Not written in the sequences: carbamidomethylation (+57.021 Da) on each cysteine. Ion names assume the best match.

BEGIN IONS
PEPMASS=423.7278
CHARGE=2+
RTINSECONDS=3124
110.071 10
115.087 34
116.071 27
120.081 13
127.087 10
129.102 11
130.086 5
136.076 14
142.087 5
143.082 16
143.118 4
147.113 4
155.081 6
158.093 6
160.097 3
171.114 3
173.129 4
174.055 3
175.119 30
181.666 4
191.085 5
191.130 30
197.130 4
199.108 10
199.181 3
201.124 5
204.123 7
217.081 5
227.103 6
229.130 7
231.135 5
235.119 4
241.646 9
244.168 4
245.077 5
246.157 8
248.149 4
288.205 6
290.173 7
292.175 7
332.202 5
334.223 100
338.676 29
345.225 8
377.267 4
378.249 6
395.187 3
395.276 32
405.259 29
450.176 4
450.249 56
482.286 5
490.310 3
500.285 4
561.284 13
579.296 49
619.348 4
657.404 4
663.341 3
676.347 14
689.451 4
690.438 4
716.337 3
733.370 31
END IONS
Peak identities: 175.119 -> y1 +R; 246.157 -> y2 +A; 450.249 -> y4 +GF; 579.296 -> y5 +E; 676.347 -> y6 +P; 338.676 -> y6++; 733.370 -> y7 +G; 171.114 -> b2 +LG; 158.093 -> y1-NH3; 229.130 -> y2-NH3; 561.284 -> y5-H2O; 716.337 -> y7-NH3; 143.118 -> a2; 120.081 -> Imm-F
Candidate peptides:
  LGPEGFAR (99%)
Formula: C38H59N11O11
Monoisotopic mass: 845.4396 Da
Precursor mass error: +1.8 ppm
Intensity explained: 35%
Order not shown by the fragments: G5-F6

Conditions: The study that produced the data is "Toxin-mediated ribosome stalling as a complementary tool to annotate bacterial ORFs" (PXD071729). Species sampled: Mycobacterium tuberculosis H37Rv. The protease used was trypsin. Source instrument: Orbitrap Eclipse.